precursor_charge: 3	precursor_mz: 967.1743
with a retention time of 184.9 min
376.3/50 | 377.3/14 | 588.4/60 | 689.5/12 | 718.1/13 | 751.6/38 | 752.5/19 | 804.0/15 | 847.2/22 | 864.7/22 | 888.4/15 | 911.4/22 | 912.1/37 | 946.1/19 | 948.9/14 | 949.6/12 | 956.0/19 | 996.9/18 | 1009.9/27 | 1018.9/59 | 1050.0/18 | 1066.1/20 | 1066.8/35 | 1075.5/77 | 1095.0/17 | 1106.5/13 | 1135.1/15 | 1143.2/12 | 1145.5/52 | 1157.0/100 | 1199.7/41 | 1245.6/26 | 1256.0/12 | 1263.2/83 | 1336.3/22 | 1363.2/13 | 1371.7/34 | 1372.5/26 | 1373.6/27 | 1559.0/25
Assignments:
y1	376.3
y1 13C	377.3
y3	588.4
b3	689.5
b9++	718.1
y4	751.6
y4 13C	752.5
b11++	847.2
y5	864.7
b12++	911.4
y13++	948.9
b14-H2O++ or b14-NH3++	1009.9
b14++	1018.9
y15++	1050.0
b15-H2O++	1066.1
b15++	1075.5
y16++	1106.5
b16++	1157.0
y18++	1256.0
Suggested sequence: [TMT6plex]-C[Carbamidomethyl]IWLNSQFREEEITLYPDK[TMT6plex]
Certainty: confident, 99%
Formula: C126[13C]8H205N29[15N]2O38S
Calculated monoisotopic mass: 2898.4992 Da
Error: +0.7 ppm
Bonds covered: 11 of 18
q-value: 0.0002
From protein: Ubiquitin carboxyl-terminal hydrolase 7 (USP7, Q93009)
Location: 896-914
Taxon: Homo sapiens
Precursor neutral mass: 2898.501 Da

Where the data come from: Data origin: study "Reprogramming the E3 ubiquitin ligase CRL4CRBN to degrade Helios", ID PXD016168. The analysed material came from Homo sapiens. Urea lysis, reduction/alkylation, methanol/chloroform precipitation, LysC/trypsin digestion, TMT 11-plex labelling, high-pH reversed-phase fractionation into 24 pooled fractions; nanoLC 190 min gradient on Orbitrap Fusion Lumos. Sample details: run type: fraction series; strain: Jurkat; material: cells; health: T-cell acute lymphoblastic leukemia cell line; time: 4 hours; tmt channels: vehicle (DMSO) x3, ALV1 1 µM, ALV2 1 µM; fraction: 17. Digestion protease: trypsin. Instrument = Orbitrap Fusion Lumos; fragmentation = CID. Fragment tolerance: 0.5 m/z.